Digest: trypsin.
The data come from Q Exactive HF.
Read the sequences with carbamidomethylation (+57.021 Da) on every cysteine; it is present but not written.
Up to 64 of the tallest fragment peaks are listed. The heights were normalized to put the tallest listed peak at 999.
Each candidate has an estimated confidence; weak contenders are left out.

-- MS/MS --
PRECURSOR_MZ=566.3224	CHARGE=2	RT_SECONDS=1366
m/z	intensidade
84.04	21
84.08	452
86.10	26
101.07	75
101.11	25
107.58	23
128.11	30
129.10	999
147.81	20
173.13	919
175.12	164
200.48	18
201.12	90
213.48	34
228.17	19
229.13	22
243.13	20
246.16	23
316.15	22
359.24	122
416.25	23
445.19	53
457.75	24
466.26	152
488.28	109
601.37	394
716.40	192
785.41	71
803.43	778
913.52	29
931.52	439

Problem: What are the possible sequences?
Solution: SVKTDIEIAR
How sure: 99%

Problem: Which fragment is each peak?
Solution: 84.04 is E-18 immonium, 84.08 is K-17 immonium, 86.10 is L/I immonium, 101.11 is K immonium, 175.12 is y1, 229.13 is y2-17, 246.16 is y2, 359.24 is y3, 416.25 is b4, 488.28 is y4, 601.37 is y5, 716.40 is y6

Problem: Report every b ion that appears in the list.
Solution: b4.

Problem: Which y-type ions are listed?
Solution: y1, y2, y3, y4, y5 and y6.

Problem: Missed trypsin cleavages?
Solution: Total missed: 1 (after K3).

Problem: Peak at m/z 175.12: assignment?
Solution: The peak at m/z 175.12 is y1: the last residue (R), charge 1+.